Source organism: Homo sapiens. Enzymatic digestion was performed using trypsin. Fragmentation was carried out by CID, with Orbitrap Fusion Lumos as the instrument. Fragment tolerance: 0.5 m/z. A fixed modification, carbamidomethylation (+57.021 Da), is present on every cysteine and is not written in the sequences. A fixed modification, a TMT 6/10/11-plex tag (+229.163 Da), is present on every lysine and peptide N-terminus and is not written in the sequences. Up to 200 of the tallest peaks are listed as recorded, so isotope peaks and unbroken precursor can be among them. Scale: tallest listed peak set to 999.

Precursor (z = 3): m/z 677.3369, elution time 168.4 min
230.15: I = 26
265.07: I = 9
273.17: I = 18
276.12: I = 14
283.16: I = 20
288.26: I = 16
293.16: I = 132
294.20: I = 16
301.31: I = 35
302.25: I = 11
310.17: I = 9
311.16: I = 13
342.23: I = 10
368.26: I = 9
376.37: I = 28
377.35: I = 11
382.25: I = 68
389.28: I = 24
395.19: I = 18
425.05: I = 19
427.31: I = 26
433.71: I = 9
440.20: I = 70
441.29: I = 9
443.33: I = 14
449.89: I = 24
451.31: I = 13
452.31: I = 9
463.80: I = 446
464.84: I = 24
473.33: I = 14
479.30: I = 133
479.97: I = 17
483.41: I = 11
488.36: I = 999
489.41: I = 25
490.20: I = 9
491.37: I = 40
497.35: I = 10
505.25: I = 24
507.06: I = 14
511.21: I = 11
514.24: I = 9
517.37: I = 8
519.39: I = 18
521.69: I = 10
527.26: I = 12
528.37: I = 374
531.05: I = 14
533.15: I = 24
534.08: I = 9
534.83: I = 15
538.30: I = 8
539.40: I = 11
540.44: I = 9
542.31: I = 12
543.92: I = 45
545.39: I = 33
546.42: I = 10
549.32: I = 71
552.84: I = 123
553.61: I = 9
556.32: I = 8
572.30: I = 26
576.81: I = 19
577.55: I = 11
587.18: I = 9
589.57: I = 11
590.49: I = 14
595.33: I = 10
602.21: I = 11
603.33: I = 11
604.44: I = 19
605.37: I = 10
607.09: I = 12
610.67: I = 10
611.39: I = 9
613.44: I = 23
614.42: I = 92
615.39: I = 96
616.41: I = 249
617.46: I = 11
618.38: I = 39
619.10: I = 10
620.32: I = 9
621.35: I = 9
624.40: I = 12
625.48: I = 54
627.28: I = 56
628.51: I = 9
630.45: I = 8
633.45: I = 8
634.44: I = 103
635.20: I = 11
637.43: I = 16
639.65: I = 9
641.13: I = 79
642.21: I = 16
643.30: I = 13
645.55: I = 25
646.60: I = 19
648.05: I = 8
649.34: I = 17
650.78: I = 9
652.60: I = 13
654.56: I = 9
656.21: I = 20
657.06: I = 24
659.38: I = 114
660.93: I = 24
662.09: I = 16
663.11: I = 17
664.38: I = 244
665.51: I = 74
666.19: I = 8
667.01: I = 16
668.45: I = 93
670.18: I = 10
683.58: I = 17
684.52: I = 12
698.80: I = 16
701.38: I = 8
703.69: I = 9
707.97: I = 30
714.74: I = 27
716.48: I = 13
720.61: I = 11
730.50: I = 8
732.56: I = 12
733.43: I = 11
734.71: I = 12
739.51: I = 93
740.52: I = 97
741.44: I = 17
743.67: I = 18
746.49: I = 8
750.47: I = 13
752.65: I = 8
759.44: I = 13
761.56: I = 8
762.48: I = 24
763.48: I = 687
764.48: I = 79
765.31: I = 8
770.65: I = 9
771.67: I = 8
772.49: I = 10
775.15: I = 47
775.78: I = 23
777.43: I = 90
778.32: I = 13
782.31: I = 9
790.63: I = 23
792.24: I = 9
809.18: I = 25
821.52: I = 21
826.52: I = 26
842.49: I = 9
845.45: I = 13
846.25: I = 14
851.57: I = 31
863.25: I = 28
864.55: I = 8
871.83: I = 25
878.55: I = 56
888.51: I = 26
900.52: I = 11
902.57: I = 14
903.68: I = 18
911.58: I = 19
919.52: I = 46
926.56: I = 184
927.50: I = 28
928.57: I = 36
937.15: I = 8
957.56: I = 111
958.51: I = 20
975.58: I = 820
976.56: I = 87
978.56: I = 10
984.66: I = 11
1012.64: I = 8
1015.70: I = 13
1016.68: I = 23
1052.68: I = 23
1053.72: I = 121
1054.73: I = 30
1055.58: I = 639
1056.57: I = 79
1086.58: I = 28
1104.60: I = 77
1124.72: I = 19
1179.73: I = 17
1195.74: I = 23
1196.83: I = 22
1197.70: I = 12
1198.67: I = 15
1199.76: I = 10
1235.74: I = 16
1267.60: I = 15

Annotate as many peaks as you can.
389.28: y3, 463.80: b6^2, 479.30: y8-18^2, 488.36: y8^2, 528.37: b7^2, 545.39: b3, 546.42: b3 M+1, 549.32: y4, 552.84: y9^2, 616.41: b4, 617.46: b4 M+1, 634.44: y10^2, 664.38: y5, 665.51: y5 M+1, 707.97: y11^2, 763.48: b5, 764.48: b5 M+1, 777.43: y6, 778.32: y6 M+1, 809.18: y13^2, 821.52: b12^2, 878.55: y7, 926.56: b6, 927.50: b6 M+1, 928.57: b14^2, 957.56: y8-18, 975.58: y8, 976.56: y8 M+1, 1055.58: b7, 1056.57: b7 M+1, 1086.58: y9-18, 1104.60: y9

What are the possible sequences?
SPMAFYEPTLDCTLR, high, 99%

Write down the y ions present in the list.
y3, y4, y5, y6, y7, y8, y9, y10, y11 and y13.

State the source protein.
General transcription factor 3C polypeptide 1 (GTF3C1, Q12789), residues 2078 to 2092.

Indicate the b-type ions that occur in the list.
b3, b4, b5, b6, b7, b12 and b14.